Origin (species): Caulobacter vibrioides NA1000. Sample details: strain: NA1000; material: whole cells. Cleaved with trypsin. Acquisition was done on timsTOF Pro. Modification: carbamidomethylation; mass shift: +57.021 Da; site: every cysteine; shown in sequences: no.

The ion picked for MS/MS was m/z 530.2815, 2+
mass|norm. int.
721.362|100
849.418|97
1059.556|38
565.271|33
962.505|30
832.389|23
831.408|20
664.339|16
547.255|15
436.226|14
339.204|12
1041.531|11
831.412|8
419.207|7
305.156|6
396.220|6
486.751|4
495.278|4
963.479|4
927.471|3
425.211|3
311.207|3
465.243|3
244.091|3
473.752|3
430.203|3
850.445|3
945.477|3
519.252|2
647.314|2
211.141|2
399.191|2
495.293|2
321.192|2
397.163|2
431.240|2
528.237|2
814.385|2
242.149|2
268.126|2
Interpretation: PLQGVENFR
Probability: 99%
PTMs: none | Elemental formula: C47H74N14O14 | Theoretical neutral mass: 1058.5509 Da | Bond coverage: 6 of 8 | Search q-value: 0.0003 | From protein: Protein tyrosine phosphatase (CCNA_03050, A0A0H3CC46) | Protein positions: 6-14 | Measured neutral mass: 1058.548 Da
Identified fragments: y6 (721.362) | y7 (849.418) | parent (1059.556) | y4 (565.271) | y8 (962.505) | y7-NH3 (832.389) | y5 (664.339) | y4-H2O (547.255) | y3 (436.226) | b3 (339.204) | y7-H2O (831.412) | y3-NH3 (419.207) | y2-NH3 (305.156) | b4 (396.220) | y7²⁺ (425.211) | a3 (311.207) | internal-EN (244.091) | y8-NH3 (945.477) | y5-NH3 (647.314) | b2 (211.141) | b5 (495.293) | b3-H2O (321.192) | internal-LQ (242.149)